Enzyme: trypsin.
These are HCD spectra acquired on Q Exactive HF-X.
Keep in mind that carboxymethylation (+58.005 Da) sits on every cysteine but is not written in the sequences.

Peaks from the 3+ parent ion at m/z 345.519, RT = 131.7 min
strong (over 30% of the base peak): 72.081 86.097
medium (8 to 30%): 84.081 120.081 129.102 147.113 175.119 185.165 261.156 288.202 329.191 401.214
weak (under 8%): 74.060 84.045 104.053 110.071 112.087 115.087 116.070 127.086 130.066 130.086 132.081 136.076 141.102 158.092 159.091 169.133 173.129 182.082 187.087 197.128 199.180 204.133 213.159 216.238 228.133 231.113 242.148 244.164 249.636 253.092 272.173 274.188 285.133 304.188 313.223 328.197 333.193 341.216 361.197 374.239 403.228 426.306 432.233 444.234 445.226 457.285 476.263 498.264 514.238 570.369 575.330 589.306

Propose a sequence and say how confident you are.
1. FHTQFLGGK [99%]

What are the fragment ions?
y1++ = 74.060; imm. Q-NH3 = 84.045; imm. K-NH3 = 84.081; imm. L/I = 86.097; imm. H = 110.071; imm. F = 120.081; y1-H2O = 129.102; y1-NH3 = 130.086; y1 = 147.113; y2 = 204.133; LGG internal = 228.133; y3 = 261.156; b2 = 285.133; y4 = 374.239; y8++ = 444.234; b4 = 514.238

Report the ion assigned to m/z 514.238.
mz=514.238; ion=b4; description=the first 4 residues (FHTQ), charge 1+

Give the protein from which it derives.
FAST kinase domain-containing protein 4 (TBRG4, A0A8I3WGK0, Callithrix jacchus), residues 437 to 445.

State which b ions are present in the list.
b2 and b4.